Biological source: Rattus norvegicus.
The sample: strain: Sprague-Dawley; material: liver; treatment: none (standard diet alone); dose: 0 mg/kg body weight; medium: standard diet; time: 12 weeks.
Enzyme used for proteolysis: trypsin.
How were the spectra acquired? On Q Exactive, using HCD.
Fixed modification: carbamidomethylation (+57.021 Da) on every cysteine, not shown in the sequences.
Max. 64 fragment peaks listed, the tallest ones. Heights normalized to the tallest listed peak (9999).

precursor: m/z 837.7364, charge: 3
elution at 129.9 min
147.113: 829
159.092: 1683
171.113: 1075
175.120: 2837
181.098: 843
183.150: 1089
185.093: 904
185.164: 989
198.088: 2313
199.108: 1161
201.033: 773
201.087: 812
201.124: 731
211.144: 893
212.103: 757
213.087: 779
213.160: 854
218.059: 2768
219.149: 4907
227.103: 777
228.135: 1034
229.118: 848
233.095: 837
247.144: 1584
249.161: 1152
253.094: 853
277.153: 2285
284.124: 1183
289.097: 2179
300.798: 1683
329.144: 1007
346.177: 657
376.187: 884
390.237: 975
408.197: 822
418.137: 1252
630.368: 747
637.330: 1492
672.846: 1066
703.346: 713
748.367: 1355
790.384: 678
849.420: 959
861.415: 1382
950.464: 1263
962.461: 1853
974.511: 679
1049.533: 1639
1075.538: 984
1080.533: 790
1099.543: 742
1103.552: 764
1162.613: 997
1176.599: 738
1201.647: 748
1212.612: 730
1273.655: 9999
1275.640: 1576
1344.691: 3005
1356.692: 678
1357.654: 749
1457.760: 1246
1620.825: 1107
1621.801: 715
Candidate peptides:
#1 GCAEQTMIYLAPTLTASHYLDR (prob. 99%)
Modifications: only the fixed ones
Intensity explained: 55%
Bonds covered: 14 of 21
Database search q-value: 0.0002
Measured neutral mass: 2510.187 Da
Residues whose order the peaks leave open: G1-C2, Q5-I8, H18-D21
Matched peaks:
m/z 171.113: internal PT-CO
m/z 175.120: y1
m/z 181.098: internal PT-H2O
m/z 199.108: internal PT
m/z 201.087: internal AE
m/z 201.124: internal LD-CO
m/z 218.059: b2
m/z 229.118: internal LD
m/z 233.095: internal TM
m/z 249.161: internal IY-CO
m/z 277.153: internal IY
m/z 289.097: b3
m/z 329.144: internal AEQ
m/z 346.177: internal TMI
m/z 390.237: internal IYL
m/z 408.197: internal MIY
m/z 418.137: b4
m/z 637.330: y11(2+)
m/z 672.846: y12(2+)
m/z 703.346: y5
m/z 790.384: y6
m/z 861.415: y7
m/z 962.461: y8
m/z 974.511: y17-H2O(2+)
m/z 1075.538: y9
m/z 1103.552: y19-NH3(2+)
m/z 1176.599: y10
m/z 1273.655: y11
m/z 1344.691: y12
m/z 1457.760: y13
m/z 1620.825: y14